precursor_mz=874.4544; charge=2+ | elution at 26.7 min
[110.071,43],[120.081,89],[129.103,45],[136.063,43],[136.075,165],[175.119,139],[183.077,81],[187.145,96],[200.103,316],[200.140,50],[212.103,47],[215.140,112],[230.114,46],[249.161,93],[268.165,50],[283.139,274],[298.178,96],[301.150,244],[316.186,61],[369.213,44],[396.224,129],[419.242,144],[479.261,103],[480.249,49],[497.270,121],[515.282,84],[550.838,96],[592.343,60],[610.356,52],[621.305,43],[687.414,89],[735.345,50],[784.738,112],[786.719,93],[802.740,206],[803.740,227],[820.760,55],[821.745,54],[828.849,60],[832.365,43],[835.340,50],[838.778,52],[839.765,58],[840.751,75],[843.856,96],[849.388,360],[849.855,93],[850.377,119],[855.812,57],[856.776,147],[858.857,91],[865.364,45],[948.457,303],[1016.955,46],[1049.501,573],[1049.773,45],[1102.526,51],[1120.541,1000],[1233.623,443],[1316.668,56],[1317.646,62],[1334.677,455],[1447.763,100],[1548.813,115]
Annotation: y(1) (175.119), b(2)-NH3 (183.077), int. TL-CO (187.145), b(2) (200.103), int. QT-H2O (212.103), int. TL (215.140), int. QT (230.114), b(3)-H2O (283.139), int. TLT-H2O (298.178), b(3) (301.150), int. TLT (316.186), b(4)-H2O (396.224), y(3) (419.242), b(5)-H2O (497.270), b(5) (515.282), b(6)-H2O (610.356), y(5) (621.305), y(6) (735.345), y(7)-NH3 (832.365), y(7) (849.388), y(8) (948.457), y(9) (1049.501), y(10)-H2O (1102.526), y(10) (1120.541), y(11) (1233.623), y(12)-H2O (1316.668), y(12)-NH3 (1317.646), y(12) (1334.677), y(13) (1447.763), y(14) (1548.813)
ID: AQTLTIATVNNSDMIR, near certain, 99%
Modified residues: none; Formula: C72H126N22O26S; Monoisotopic mass: 1746.8934 Da; Precursor error: +0.5 ppm; Matched intensity: 67%; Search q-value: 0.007; Precursor neutral mass: 1746.894 Da; Termini: one end was not made by the enzyme

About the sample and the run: The peptides come from proteins digested with trypsin. For these measurements the instrument was Orbitrap Exploris 480 and fragmentation was done by HCD.